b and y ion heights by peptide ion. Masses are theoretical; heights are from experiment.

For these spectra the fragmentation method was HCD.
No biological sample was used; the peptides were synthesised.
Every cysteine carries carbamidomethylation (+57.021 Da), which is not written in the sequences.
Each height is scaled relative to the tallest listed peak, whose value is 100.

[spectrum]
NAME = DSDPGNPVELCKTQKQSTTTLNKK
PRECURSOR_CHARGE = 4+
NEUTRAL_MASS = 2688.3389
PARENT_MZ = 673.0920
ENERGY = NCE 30
ProductMz,I,annotation
147.113,48.6,y1
203.066,24.2,b2
318.093,13.4,b3
389.251,5.4,y3
459.928,7.5,y12^3
702.053,52.8,y18^3
740.067,15.9,y19^3
759.074,17.6,y20^3
791.425,100.0,y21^3
889.993,12.3,y15^2
892.510,16.2,y8
954.515,19.6,y16^2
1052.575,28.7,y18^2
1138.107,8.3,y20^2

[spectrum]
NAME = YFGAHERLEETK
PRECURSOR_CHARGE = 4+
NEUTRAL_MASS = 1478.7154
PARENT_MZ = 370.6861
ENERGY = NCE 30
ProductMz,I,annotation
147.113,49.0,y1
248.160,66.5,y2
310.169,1.8,y5^2
311.139,3.4,b2
347.849,35.7,y8^3
371.528,10.6,y9^3
377.203,6.6,y3
388.219,2.5,y6^2
390.535,23.2,y10^3
439.558,20.7,y11^3
452.740,23.4,y7^2
506.246,2.8,y4
521.270,59.2,y8^2
556.788,26.9,y9^2
585.299,100.0,y10^2
775.431,2.8,y6
904.473,11.7,y7

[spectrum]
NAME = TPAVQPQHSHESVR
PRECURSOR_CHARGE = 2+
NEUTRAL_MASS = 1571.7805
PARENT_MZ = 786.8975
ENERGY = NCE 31
ProductMz,I,annotation
175.119,4.7,y1
199.108,13.5,b2
270.145,30.3,b3
361.219,8.2,y3
369.213,20.0,b4
490.262,4.1,y4
497.272,19.3,b5
538.765,19.7,y9^2
602.794,2.0,y10^2
627.321,6.2,y5
652.329,9.1,y11^2
687.847,7.2,y12^2
714.353,9.8,y6
736.374,15.0,y13^2
851.412,10.4,y7
979.470,5.9,y8
1076.523,100.0,y9
1204.582,19.8,y10
1303.650,3.8,y11
1374.687,5.4,y12

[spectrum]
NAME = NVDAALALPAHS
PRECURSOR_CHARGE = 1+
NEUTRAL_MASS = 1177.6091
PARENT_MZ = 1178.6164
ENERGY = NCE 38
ProductMz,I,annotation
214.119,36.6,b2
243.109,100.0,y2
314.146,21.7,y3
329.146,40.0,b3
400.183,37.4,b4
411.199,57.9,y4
471.220,41.7,b5
524.283,7.7,y5
584.304,19.2,b6
655.341,8.9,b7

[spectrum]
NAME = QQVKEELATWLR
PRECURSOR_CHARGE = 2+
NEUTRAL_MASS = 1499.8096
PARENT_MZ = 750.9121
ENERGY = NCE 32
ProductMz,I,annotation
175.119,27.2,y1
257.124,31.3,b2
288.203,7.7,y2
356.193,10.2,b3
474.282,12.1,y3
484.288,1.4,b4
573.319,24.3,y9^2
575.330,19.8,y4
613.330,2.1,b5
622.854,9.3,y10^2
646.367,35.7,y5
686.883,2.4,y11^2
759.451,39.9,y6
888.494,58.6,y7
1017.536,100.0,y8
1027.542,3.7,b9
1145.631,82.6,y9
1244.700,58.9,y10

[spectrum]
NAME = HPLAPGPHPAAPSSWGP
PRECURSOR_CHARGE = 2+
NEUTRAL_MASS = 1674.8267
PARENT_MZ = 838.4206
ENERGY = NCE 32
ProductMz,I,annotation
116.071,22.1,y1
173.092,40.5,y2
235.119,100.0,b2
348.203,18.0,b3
419.240,29.7,b4
488.262,14.1,b10^2
523.780,25.1,b11^2
630.288,36.5,y6
659.339,13.5,b14^2
670.367,12.0,b7
780.889,19.6,b16^2
807.426,32.2,b8
869.415,29.8,y9
975.516,18.7,b10
1046.553,35.2,b11
1257.601,32.0,y13
1328.638,15.1,y14
1441.722,15.1,y15

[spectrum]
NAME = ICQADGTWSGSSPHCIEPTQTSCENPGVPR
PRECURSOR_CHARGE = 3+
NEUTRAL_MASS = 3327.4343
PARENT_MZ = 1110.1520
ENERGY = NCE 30
ProductMz,I,annotation
272.172,97.7,y2
274.122,92.9,b2
402.181,18.1,b3
525.314,74.5,y5
639.357,16.6,y6
721.838,13.8,y13^2
928.431,18.1,y8
1015.463,52.4,y9
1039.973,65.4,y18^2
1083.489,14.2,y19^2
1116.510,47.3,y10
1127.005,12.5,y20^2
1155.516,23.1,y21^2
1199.031,51.9,y22^2
1292.071,43.5,y23^2
1371.106,23.6,y25^2
1428.619,17.7,y26^2
1442.669,100.0,y13
1571.712,37.2,y14

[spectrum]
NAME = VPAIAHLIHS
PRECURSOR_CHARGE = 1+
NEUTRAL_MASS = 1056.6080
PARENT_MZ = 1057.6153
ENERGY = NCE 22
ProductMz,I,annotation
589.346,17.4,b6
606.336,17.0,y5
677.373,10.7,y6
702.430,56.5,b7
790.457,5.1,y7
815.514,100.0,b8
861.494,9.0,y8
952.573,55.7,b9